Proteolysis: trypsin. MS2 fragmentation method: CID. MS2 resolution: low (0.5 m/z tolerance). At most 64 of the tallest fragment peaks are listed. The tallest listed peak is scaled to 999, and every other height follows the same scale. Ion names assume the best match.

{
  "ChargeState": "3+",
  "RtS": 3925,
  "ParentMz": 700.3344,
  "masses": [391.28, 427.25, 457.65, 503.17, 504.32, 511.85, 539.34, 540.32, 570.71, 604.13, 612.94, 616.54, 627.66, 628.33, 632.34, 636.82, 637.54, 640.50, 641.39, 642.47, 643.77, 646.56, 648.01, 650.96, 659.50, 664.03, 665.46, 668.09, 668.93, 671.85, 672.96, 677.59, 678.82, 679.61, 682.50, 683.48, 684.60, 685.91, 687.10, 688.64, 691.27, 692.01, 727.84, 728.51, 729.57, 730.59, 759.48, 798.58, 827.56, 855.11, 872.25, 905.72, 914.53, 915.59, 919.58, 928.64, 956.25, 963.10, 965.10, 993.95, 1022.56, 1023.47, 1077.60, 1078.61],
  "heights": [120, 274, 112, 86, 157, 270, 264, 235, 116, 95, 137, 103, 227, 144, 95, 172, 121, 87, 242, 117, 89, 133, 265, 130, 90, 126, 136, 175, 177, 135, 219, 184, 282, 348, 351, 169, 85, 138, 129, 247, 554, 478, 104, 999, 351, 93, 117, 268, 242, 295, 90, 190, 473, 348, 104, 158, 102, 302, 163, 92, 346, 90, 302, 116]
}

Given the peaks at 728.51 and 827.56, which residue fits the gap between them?
The distance between the peaks is 99.05, which fits the residue mass of valine (V), 99.07.

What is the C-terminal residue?
Arginine (R).

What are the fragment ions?
391.28	b3
427.25	y3
504.32	b4
511.85	b9(2+)
539.34	y9(2+)
540.32	y4
604.13	y10(2+) or b16(3+)
632.34	b6
636.82	b11(2+)
641.39	y5
642.47	y5 M+1
677.59	y11(2+) or b12-H2O(2+)
728.51	y6
729.57	y6 M+1
798.58	y14(2+)
827.56	y7
855.11	y15(2+)
905.72	b16(2+)
914.53	y8
915.59	y8 M+1
963.10	b17(2+)
1022.56	b9
1023.47	b9 M+1
1077.60	y9
1078.61	y9 M+1

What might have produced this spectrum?
M(ox)DKLGANFEYSVSTLHDR
Assignment confidence: 99%

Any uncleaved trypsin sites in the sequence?
Missed after K3; count 1.

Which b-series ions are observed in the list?
b3, b4, b6, b9, b11, b16 and b17.

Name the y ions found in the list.
y3, y4, y5, y6, y7, y8, y9, y14 and y15.